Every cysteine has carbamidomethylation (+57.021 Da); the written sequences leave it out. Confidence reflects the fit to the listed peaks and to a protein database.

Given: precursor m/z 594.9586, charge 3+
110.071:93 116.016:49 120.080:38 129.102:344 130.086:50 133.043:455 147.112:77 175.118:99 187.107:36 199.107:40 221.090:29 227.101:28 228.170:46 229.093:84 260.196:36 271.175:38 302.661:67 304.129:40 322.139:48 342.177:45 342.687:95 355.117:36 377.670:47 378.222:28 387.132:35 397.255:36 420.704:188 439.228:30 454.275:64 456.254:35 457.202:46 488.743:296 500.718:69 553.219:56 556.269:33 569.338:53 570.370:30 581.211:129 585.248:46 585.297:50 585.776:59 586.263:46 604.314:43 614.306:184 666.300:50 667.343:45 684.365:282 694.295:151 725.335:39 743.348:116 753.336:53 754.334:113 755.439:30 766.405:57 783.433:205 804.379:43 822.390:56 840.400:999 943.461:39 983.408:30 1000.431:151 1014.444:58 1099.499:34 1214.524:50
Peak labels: 110.07 immonium H, 129.10 y1-H2O, 130.09 y1-NH3, 133.04 immonium C(cam), 147.11 y1, 199.11 int(PE-CO), 227.10 int(PE), 228.17 b2, 229.09 int(NN), 260.20 y2, 342.18 int(NNI), 342.69 b6(2+), 355.12 int(CGH), 387.13 int(CPE), 397.26 y3, 420.70 y7(2+), 439.23 b4-NH3, 454.28 y4, 456.25 b4, 457.20 int(NNID), 500.72 y8(2+), 569.34 b5, 581.21 int(PECGH), 614.31 y5, 667.34 b6-NH3, 684.37 b6, 694.30 int(PECGHL), 725.34 y6-H2O, 743.35 y6, 753.34 b13-H2O(2+), 755.44 a7, 766.41 b7-NH3, 783.43 b7, 822.39 y7-H2O, 840.40 y7, 943.46 b8, 983.41 y8-NH3, 1000.43 y8, 1099.50 y9, 1214.52 y10
Putative IDs:
#1 VKNNIDVCPECGHLK (near certain, 99%)
Molecular formula: C74H123N23O24S2
Share of listed intensity explained: 76%
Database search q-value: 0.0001
Protein: Large ribosomal subunit protein bL32m (MRPL32, Q9BYC8)
Location: 103-117
Protein's organism: Homo sapiens
Residues whose order the peaks leave open: V1-K2

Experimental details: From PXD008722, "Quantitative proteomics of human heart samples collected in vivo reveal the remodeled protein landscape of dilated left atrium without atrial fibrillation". Source species: Homo sapiens. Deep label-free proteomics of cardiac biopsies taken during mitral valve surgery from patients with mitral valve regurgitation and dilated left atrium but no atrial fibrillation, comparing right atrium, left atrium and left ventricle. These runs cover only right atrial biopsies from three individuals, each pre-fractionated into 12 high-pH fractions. Digestion of the proteins employed trypsin. MS instrument: Q Exactive | fragmentation: HCD.